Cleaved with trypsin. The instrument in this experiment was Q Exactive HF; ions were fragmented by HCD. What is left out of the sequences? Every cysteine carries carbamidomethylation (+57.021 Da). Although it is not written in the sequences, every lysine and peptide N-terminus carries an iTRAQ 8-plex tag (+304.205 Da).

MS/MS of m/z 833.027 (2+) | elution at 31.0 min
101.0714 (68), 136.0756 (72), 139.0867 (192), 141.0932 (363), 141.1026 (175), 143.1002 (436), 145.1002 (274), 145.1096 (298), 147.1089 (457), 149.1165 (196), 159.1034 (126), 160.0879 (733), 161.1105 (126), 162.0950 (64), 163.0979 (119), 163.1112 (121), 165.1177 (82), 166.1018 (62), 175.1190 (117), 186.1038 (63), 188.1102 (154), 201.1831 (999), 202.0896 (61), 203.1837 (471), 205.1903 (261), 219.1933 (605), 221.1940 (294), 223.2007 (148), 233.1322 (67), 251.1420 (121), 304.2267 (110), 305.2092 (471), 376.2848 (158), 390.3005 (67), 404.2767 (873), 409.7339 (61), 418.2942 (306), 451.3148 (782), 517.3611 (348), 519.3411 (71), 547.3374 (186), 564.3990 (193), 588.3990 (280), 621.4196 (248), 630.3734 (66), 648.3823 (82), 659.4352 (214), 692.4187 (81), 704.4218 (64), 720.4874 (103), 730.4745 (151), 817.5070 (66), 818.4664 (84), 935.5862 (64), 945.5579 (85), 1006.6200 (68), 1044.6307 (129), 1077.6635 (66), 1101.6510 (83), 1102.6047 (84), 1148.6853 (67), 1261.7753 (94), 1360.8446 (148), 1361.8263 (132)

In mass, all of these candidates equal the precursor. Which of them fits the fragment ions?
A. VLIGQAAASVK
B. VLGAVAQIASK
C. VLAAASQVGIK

Choice C, VLAAASQVGIK. Matches among the b and y ions: 5 for A, 5 for B and 18 for C.

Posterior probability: 99%
Annotation: 101.0714 (immonium Q); 305.2092 (intact tag); 376.2848 (a1); 404.2767 (b1); 451.3148 (y1); 517.3611 (b2); 564.3990 (y2); 588.3990 (b3); 621.4196 (y3); 659.4352 (b4); 720.4874 (y4); 730.4745 (b5); 817.5070 (b6); 935.5862 (y6); 945.5579 (b7); 1006.6200 (y7); 1044.6307 (b8); 1077.6635 (y8); 1101.6510 (b9); 1148.6853 (y9); 1261.7753 (y10)